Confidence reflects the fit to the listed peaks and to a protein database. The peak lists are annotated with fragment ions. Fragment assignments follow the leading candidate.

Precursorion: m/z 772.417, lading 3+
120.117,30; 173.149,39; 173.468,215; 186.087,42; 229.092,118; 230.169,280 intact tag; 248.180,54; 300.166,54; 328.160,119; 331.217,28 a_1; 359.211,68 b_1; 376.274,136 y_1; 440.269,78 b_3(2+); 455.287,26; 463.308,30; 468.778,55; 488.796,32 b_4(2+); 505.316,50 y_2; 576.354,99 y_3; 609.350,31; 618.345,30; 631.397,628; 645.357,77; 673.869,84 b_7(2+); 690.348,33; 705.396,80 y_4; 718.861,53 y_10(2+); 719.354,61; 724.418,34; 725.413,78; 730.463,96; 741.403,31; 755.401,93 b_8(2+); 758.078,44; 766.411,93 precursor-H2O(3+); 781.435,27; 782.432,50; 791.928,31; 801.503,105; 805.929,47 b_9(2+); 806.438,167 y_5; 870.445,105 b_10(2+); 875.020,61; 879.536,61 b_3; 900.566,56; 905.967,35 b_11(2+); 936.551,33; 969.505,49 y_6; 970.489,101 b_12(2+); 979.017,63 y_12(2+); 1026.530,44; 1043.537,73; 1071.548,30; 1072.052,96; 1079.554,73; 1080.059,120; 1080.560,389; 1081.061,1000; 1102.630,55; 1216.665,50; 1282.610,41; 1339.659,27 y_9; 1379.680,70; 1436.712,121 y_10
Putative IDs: {"[TMT6plex]-EYK[TMT6plex]PPSE[Carbamidomethyl]YTEAEK[TMT6plex]": 0.55}
Measured neutral mass: 2314.229 Da

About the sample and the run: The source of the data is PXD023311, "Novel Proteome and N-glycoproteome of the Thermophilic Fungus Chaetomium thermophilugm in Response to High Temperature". Taxonomy: Thermochaetoides thermophila. Sample details: strain: CGMCC 3.17990; material: mycelium; medium: CCM medium; time: 3 days growth; temperature: 30, 50 and 55 °C mixed in one TMT set; fraction: 8. The protease here was trypsin. Peptides were fragmented with HCD and the spectra were recorded on Q Exactive Plus.